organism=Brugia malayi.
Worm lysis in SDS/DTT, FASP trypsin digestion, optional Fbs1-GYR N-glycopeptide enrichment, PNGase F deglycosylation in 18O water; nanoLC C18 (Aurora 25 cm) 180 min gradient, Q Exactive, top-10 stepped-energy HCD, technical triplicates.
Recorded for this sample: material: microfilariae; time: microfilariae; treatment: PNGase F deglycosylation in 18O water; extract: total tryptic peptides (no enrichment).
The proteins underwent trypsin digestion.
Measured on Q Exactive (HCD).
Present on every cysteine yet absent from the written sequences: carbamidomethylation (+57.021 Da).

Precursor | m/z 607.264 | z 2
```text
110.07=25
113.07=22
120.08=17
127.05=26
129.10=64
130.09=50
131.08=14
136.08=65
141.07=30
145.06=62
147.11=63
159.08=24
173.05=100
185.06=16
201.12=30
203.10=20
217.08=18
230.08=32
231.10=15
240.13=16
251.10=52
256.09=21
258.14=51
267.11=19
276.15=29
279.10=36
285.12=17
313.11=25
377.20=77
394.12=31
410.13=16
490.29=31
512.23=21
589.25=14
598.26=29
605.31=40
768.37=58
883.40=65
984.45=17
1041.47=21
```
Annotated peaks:
| m/z | ion |
|---|---|
| 147.11 | y1 +K |
| 276.15 | y2 +E |
| 377.20 | y3 +T |
| 490.29 | y4 +I |
| 605.31 | y5 +D |
| 768.37 | y6 +Y |
| 883.40 | y7 +D |
| 984.45 | y8 +T |
| 1041.47 | y9 +G |
| 173.05 | b2 +N[+0.9840]G |
| 230.08 | b3 +G |
| 129.10 | y1-H2O |
| 130.09 | y1-NH3 |
| 258.14 | y2-H2O |
| 512.23 | y9-H2O++ |
| 313.11 | b4-H2O |
| 145.06 | a2 |
| 598.26 | prec-H2O++ |
| 131.08 | GT-CO internal |
| 141.07 | GT-H2O internal |
| 159.08 | GT internal |
| 203.10 | TE-CO internal |
| 217.08 | TD internal |
| 231.10 | TE internal |
| 251.10 | DY-CO internal |
| 279.10 | DY internal |
| 394.12 | DYD internal |
| 136.08 | Imm-Y |
Proposed peptides:
  N[+0.9840]GGTDYDITEK 0.98
Mods: deamidation on N1
Molecular formula: C50H76N12O23
Theoretical neutral mass: 1212.5146 Da
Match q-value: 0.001
Taxon: Brugia malayi
Residues whose order the peaks leave open: N1-G2